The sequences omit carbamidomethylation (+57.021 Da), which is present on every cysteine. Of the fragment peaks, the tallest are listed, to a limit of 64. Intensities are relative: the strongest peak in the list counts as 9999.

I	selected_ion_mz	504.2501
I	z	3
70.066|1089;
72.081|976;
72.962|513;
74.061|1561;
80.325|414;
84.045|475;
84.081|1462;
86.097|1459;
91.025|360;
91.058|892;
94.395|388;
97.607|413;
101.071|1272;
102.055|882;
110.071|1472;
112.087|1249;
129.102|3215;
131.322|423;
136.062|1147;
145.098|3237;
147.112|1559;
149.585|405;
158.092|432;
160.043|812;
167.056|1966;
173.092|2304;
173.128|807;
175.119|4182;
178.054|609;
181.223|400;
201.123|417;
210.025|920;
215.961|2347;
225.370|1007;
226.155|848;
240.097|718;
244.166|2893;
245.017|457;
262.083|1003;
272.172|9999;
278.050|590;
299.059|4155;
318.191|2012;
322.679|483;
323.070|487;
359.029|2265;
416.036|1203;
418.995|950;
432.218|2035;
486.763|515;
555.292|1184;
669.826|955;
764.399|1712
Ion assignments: 175.119 y1 +R; 486.763 y9^2; 555.292 y10^2 +H; 669.826 y12^2 +DN; 173.092 b2 +TA; 158.092 y1-17; 74.061 a1; 145.098 a2; 70.066 imm. P; 72.081 imm. V; 84.045 imm. E-18; 102.055 imm. E; 110.071 imm. H; 112.087 imm. R-17
Possible identities: {"TADNHGPVRSETAR": "90%"}
Modified residues: none; Chemical formula: C60H99N23O23; Precursor error: +0.0 ppm; Explained intensity: 27%; Backbone bonds with an ion: 4 of 13; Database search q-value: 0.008; Protein: Diphosphoinositol polyphosphate phosphohydrolase DDP1 (DDP1, Q99321); Protein positions: 4-17; Species: Saccharomyces cerevisiae; Residues whose order the peaks leave open: T1-A2, D3-N4, G6-A13

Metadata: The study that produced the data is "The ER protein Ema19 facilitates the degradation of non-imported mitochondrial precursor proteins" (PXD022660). The study covers Chlamydomonas reinhardtii and Saccharomyces cerevisiae. The enzyme used for digestion was trypsin. Instrument: Q Exactive HF. Charge deconvolution was applied to those fragments whose charge was readable.